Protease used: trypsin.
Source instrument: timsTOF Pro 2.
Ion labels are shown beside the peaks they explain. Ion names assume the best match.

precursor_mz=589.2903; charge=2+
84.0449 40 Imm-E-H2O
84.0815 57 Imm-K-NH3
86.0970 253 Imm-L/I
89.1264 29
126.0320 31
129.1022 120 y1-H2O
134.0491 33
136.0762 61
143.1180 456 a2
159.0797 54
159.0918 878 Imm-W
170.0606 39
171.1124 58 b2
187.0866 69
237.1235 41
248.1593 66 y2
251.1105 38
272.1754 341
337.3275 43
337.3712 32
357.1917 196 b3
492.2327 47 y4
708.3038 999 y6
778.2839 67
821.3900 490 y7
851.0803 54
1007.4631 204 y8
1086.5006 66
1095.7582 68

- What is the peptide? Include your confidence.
  GIWISEDETK
Estimated confidence: near certain, 99%
Also possible: none found

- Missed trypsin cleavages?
  It has none.

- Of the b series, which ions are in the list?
  b2 and b3.

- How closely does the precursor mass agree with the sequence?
  Compared with the calculated m/z (589.2904), the error amounts to -0.2 ppm.

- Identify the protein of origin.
  Arginine kinase (GSPATT00017139001, A0DIA0), residues 228 to 237; number of other genes with the same peptide: 2.